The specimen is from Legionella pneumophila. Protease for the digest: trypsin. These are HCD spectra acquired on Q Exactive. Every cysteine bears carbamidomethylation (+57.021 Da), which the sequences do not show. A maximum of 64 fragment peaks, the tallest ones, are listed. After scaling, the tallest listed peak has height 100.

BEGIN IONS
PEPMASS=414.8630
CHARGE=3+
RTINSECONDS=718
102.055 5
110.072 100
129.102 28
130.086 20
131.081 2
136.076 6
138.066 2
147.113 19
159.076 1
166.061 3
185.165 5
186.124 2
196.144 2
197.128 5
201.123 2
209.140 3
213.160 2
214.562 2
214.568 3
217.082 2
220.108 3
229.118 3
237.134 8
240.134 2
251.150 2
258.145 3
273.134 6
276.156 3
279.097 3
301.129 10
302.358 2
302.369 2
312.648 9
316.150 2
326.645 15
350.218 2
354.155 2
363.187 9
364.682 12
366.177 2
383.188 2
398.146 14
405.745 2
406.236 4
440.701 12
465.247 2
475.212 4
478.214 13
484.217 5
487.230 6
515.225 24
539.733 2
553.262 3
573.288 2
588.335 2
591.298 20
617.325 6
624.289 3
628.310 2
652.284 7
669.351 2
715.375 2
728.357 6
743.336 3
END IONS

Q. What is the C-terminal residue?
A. K, lysine.

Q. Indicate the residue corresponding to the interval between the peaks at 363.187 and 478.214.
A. Gap 115.027: aspartate (D), residue mass 115.027.

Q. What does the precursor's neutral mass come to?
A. By the relation M = (m/z − 1.00728) × 3, M is 1241.567 Da.

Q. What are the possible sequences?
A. HYDVHLDSEK (near certain, 99%)

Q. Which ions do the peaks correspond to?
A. 110.072 is immonium H, 129.102 is y1-H2O, 515.225 is b4, 591.298 is y5, 130.086 is y1-NH3, 147.113 is y1, 326.645 is b5(2+), 398.146 is b3-H2O, 478.214 is y4, 364.682 is y6(2+), 440.701 is b7(2+), 301.129 is b2, 363.187 is y3, 237.134 is internal VH, 652.284 is b5, 487.230 is a4, 136.076 is immonium Y, 728.357 is y6, 273.134 is a2, 484.217 is b8(2+), 102.055 is immonium E, 475.212 is b8-H2O(2+), 258.145 is y2-H2O, 553.262 is y9(2+), 624.289 is a5, 276.156 is y2, 279.097 is internal YD, 209.140 is internal VH-CO, 229.118 is internal LD, 573.288 is y5-H2O, 539.733 is b9-H2O(2+), 366.177 is internal HLD, 465.247 is internal DVHL, 201.123 is internal LD-CO, 251.150 is internal HL, 350.218 is internal VHL, 383.188 is b6(2+), 316.150 is internal LDS, 217.082 is internal SE